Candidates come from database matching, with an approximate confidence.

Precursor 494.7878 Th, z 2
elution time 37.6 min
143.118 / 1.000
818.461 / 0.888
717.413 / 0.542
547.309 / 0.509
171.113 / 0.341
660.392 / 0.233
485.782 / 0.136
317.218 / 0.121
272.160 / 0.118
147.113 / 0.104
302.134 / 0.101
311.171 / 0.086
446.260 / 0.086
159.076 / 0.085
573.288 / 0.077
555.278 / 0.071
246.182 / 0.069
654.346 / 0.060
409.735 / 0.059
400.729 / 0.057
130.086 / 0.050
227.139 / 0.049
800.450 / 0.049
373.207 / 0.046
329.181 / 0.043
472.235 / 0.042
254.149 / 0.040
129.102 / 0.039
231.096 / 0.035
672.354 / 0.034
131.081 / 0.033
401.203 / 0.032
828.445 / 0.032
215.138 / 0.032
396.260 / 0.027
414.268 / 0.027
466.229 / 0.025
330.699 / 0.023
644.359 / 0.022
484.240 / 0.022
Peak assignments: 129.102 is y1-H2O | 130.086 is y1-NH3 | 131.081 is internal TG-CO | 143.118 is a2 | 147.113 is y1 | 159.076 is internal TG | 171.113 is b2 | 215.138 is internal IT | 231.096 is internal TE | 246.182 is y2 | 254.149 is b3-H2O | 272.160 is b3 | 302.134 is internal TEA | 311.171 is b4-H2O | 317.218 is y3 | 329.181 is b4 | 330.699 is y6^2 | 373.207 is internal TGIT | 400.729 is y8-H2O^2 | 401.203 is internal GITE | 409.735 is y8^2 | 446.260 is y4 | 485.782 is precursor-H2O^2 | 547.309 is y5 | 644.359 is a7 | 654.346 is b7-H2O | 660.392 is y6 | 672.354 is b7 | 717.413 is y7 | 800.450 is y8-H2O | 818.461 is y8
Proposed sequence: GITGITEAVK [secure, 99%]
Monoisotopic mass: 987.5601 Da; Mass error: +1.0 ppm; Share of listed intensity explained: 93%; Organism: Homo sapiens; Residues whose order the peaks leave open: G1-I2

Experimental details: The specimen is from Homo sapiens. The method of fragmentation was HCD.